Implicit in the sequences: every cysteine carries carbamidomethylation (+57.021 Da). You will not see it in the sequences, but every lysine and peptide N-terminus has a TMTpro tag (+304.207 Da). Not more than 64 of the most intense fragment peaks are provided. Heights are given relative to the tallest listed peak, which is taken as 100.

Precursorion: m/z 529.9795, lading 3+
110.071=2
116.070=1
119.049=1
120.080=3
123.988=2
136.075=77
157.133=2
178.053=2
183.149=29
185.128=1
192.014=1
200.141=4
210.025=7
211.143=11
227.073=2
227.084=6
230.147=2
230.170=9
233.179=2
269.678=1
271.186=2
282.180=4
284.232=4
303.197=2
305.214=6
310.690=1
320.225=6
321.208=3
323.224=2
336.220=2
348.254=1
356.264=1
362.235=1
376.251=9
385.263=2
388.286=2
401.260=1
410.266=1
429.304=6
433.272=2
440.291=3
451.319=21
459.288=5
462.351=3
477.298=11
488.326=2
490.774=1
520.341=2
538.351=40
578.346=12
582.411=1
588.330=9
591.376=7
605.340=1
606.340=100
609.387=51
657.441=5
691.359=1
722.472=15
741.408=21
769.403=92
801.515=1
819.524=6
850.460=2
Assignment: ATEYPLASK 99%
Modifications: only the fixed ones
Formula: C60[13C]14H120N12[15N]4O21
Error: +0.1 ppm
Matched intensity: 84%
Bonds covered: 8 of 8
Precursor neutral mass: 1586.917 Da
Stretches of unproven order: none
Matched peaks:
m/z 606.340: b3
m/z 769.403: b4
m/z 136.075: imm. Y
m/z 609.387: y3
m/z 538.351: y2
m/z 183.149: internal PL-CO
m/z 451.319: y1
m/z 741.408: a4
m/z 722.472: y4
m/z 578.346: a3
m/z 211.143: internal PL
m/z 477.298: b2
m/z 376.251: b1
m/z 588.330: b3-H2O
m/z 591.376: y3-H2O
m/z 819.524: y5
m/z 305.214: intact tag
m/z 459.288: b2-H2O
m/z 282.180: internal PLA
m/z 520.341: y2-H2O
m/z 157.133: internal LA-CO
m/z 185.128: internal LA
m/z 410.266: y5++
m/z 348.254: a1
m/z 401.260: y5-H2O++
m/z 269.678: y2++
m/z 801.515: y5-H2O

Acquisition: Digestion protease: trypsin. The peptides were measured on Orbitrap Exploris 480. Fragments with a clear isotope pattern were recalculated as singly charged ions.